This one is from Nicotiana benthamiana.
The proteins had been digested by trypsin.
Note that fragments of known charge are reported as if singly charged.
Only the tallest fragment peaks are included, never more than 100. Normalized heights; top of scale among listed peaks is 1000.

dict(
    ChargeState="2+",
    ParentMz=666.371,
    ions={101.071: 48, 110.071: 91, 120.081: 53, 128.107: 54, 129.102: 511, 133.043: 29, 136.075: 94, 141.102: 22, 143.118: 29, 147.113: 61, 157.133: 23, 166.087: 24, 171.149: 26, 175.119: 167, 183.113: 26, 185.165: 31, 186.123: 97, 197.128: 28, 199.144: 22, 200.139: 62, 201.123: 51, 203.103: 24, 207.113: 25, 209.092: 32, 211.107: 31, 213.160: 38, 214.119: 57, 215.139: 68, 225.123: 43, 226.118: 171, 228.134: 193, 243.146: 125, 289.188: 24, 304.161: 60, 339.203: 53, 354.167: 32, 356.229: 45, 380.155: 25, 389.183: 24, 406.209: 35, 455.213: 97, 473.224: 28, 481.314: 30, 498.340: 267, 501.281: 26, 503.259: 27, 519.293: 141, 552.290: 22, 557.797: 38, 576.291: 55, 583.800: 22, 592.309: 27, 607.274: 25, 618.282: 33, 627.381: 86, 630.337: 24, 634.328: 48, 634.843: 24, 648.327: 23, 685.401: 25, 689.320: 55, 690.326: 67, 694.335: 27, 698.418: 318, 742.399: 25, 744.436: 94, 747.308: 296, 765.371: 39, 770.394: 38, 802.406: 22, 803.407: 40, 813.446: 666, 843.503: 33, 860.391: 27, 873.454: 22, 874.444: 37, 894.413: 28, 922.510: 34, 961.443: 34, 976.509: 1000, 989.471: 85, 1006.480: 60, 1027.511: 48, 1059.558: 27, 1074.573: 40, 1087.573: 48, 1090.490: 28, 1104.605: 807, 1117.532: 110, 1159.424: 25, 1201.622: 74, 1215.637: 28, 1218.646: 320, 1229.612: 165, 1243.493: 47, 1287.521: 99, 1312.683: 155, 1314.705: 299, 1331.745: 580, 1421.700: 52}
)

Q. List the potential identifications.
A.
1) INKYDAEPLLR - 99%

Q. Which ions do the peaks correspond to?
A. y(1) = 175.119, y(4) = 498.340, y(5) = 627.381, y(6) = 698.418, y(7) = 813.446, y(8) = 976.509, y(9) = 1104.605, y(10) = 1218.646, b(2) = 228.134, b(3) = 356.229, b(4) = 519.293, y(4)-NH3 = 481.314, y(9)-NH3 = 1087.573, y(10)-NH3 = 1201.622, b(2)-NH3 = 211.107, b(3)-NH3 = 339.203, b(4)-H2O = 501.281, b(9)-NH3 = 1027.511, a(2) = 200.139, int NK = 243.146, int NKY = 406.209, imm(Y) = 136.075